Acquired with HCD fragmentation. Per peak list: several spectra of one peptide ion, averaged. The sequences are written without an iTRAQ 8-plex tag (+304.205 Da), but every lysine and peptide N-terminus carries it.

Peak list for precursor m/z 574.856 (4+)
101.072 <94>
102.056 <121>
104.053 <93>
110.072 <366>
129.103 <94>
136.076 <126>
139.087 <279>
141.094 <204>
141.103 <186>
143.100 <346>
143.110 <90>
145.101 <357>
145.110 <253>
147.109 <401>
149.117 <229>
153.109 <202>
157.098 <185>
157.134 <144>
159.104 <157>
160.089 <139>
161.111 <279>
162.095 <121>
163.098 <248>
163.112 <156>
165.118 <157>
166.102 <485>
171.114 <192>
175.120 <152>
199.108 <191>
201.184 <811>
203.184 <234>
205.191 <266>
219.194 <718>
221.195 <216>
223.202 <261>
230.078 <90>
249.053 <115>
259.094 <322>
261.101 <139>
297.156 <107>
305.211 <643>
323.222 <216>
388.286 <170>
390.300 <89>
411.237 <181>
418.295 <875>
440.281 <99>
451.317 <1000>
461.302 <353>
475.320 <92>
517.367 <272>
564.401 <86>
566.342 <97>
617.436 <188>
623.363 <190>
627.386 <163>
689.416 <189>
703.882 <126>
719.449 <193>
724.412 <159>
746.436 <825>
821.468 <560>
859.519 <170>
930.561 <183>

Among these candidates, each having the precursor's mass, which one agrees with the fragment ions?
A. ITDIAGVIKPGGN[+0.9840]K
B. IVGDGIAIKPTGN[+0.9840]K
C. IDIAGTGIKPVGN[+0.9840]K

(B)
The b and y ion matches total 4 for A, 14 for B and 4 for C.

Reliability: 99%
Labelled peaks: 451.317: y1+ | 418.295: b1+ | 746.436: b5+ | 305.211: whole tag | 821.468: y5+ | 517.367: b2+ | 719.449: y8++ | 623.363: y3+ | 689.416: b4+ | 617.436: int(AIK) | 930.561: b7+ | 411.237: y5++ | 859.519: b6+ | 627.386: y6++ | 724.412: y4+ | 566.342: y2+ | 230.078: int(GDG) | 390.300: a1+